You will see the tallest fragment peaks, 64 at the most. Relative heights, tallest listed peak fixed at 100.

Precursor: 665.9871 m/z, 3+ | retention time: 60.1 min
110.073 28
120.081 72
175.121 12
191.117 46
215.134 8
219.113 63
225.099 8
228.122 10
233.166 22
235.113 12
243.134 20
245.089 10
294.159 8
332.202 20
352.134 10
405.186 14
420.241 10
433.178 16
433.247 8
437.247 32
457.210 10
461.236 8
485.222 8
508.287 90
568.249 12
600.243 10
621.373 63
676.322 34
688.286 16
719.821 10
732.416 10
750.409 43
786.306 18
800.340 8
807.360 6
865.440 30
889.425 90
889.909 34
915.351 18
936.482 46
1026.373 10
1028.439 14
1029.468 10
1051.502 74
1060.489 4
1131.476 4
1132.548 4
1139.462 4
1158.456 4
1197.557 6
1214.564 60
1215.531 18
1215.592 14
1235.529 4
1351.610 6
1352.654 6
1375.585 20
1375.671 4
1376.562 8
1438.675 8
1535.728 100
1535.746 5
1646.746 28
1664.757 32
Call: AFLQ[Deamidated]PSHYDADEIAYVR
Conf.: very strong
Other possibilities: none in contention
Molecular formula: C91H130N22O29; Explained intensity: 76%; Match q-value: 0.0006
Ion assignments:
110.073 28 imm. H
120.081 72 imm. F
175.121 12 y1
191.117 46 a2
215.134 8 unassigned
219.113 63 b2
225.099 8 internal SH
228.122 10 unassigned
233.166 22 unassigned
235.113 12 unassigned
243.134 20 internal LQ[Deamidated]
245.089 10 unassigned
294.159 8 unassigned
332.202 20 b3
352.134 10 unassigned
405.186 14 unassigned
420.241 10 unassigned
433.178 16 unassigned
433.247 8 a4
437.247 32 y3
457.210 10 unassigned
461.236 8 b4
485.222 8 unassigned
508.287 90 y4
568.249 12 unassigned
600.243 10 internal PSHYD
621.373 63 y5
676.322 34 y11++
688.286 16 b12++
719.821 10 y12++
732.416 10 y6-H2O
750.409 43 y6
786.306 18 unassigned
800.340 8 unassigned
807.360 6 unassigned
865.440 30 y7
889.425 90 y15++
889.909 34 unassigned
915.351 18 unassigned
936.482 46 y8
1026.373 10 unassigned
1028.439 14 unassigned
1029.468 10 unassigned
1051.502 74 y9
1060.489 4 b9
1131.476 4 unassigned
1132.548 4 unassigned
1139.462 4 unassigned
1158.456 4 unassigned
1197.557 6 y10-NH3
1214.564 60 y10
1215.531 18 unassigned
1215.592 14 unassigned
1235.529 4 unassigned
1351.610 6 y11
1352.654 6 unassigned
1375.585 20 b12
1375.671 4 unassigned
1376.562 8 unassigned
1438.675 8 y12
1535.728 100 y13
1535.746 5 unassigned
1646.746 28 y14-H2O
1664.757 32 y14

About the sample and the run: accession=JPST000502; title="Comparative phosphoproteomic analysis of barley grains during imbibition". Protease used: trypsin. What were the spectra measured on? TripleTOF 5600.